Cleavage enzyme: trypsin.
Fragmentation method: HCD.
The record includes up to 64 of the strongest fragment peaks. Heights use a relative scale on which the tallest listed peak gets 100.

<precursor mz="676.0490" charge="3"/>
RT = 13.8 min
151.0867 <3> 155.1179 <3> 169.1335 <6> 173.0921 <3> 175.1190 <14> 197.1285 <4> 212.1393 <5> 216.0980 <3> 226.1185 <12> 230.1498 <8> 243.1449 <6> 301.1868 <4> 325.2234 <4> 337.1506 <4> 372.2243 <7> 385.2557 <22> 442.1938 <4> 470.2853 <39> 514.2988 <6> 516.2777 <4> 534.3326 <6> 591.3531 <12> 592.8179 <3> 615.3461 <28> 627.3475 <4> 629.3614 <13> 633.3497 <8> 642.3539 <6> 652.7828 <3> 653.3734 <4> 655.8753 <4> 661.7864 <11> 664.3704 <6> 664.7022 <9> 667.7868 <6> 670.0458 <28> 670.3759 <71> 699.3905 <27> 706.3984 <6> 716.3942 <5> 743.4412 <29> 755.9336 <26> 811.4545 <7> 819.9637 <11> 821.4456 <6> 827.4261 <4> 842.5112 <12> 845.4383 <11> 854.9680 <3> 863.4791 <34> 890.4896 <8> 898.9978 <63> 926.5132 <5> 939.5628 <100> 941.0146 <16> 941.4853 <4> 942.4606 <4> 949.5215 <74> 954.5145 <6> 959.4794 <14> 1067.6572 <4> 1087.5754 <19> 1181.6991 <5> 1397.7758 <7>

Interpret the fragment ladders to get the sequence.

Taking the precursor at m/z 676.0490 with its charge of 3+, we get a neutral mass of 2025.125 Da.

The y series goes from the C-terminus, and its starting value is water plus a proton (19.018):
y1 175.1190: +156.1012 = R
y3 385.2557: +210.1367 = possibly L/I + P
y4 514.2988: +129.0431 = E
y5 615.3461: +101.0473 = T
y6 743.4412: +128.0951 = K
y7 842.5112: +99.0700 = V
y8 939.5628: +97.0516 = P
y9 1067.6572: +128.0944 = K
y10 1181.6991: +114.0419 = N
y12 1397.7758: +216.0767 = possibly D + T, or E + S
MH+ minus the last y ion: 628.36 = an unresolved gap

b series, reading in from the N-terminus, initial value a proton (1.007):
b2 230.1498: +229.1425 = possibly K + T
b3 301.1868: +71.0370 = A
b5 516.2777: +215.0909 = possibly N + T, or Q + S
b6 629.3614: +113.0837 = L/I
b7 716.3942: +87.0328 = S
b8 845.4383: +129.0441 = E
b9 959.4794: +114.0411 = N
b10 1087.5754: +128.0960 = K

So far the sequence reads [229.1425 Da]A[215.0909 Da]LSENKPVKTE[210.1367 Da]R, with masses in place of the unread parts. Read L as L or I.

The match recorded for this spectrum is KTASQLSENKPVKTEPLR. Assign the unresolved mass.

229.1425 Da is KT, whose residues add up to 229.143.
215.0909 Da is SQ, whose residues add up to 215.091.
210.1367 Da is PL, whose residues add up to 210.137.
Total: 2025.122 Da calculated, 2025.125 Da from the precursor.

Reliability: confident, 99%
Ions assigned: 175.1190 [y1]; 385.2557 [y3]; 514.2988 [y4]; 615.3461 [y5]; 743.4412 [y6]; 372.2243 [y6(2+)]; 842.5112 [y7]; 939.5628 [y8]; 470.2853 [y8(2+)]; 1067.6572 [y9]; 534.3326 [y9(2+)]; 1181.6991 [y10]; 591.3531 [y10(2+)]; 655.8753 [y11(2+)]; 1397.7758 [y12]; 699.3905 [y12(2+)]; 755.9336 [y13(2+)]; 819.9637 [y14(2+)]; 863.4791 [y15(2+)]; 898.9978 [y16(2+)]; 949.5215 [y17(2+)]; 230.1498 [b2]; 301.1868 [b3]; 516.2777 [b5]; 629.3614 [b6]; 716.3942 [b7]; 845.4383 [b8]; 959.4794 [b9]; 1087.5754 [b10]; 592.8179 [b11(2+)]; 642.3539 [b12(2+)]; 706.3984 [b13(2+)]; 821.4456 [b15(2+)]; 926.5132 [b17(2+)]; 811.4545 [y14-17(2+)]; 854.9680 [y15-17(2+)]; 890.4896 [y16-17(2+)]; 941.0146 [y17-17(2+)]; 212.1393 [b2-18]; 827.4261 [b8-18]; 942.4606 [b9-17]; 633.3497 [b12-18(2+)]; 670.0458 [parent-18(3+)]; 670.3759 [parent-17(3+)]; 169.1335 [int. PV-28]; 173.0921 [int. TA]; 197.1285 [int. PV]; 216.0980 [int. SQ]; 243.1449 [int. NK]; 325.2234 [int. KPV]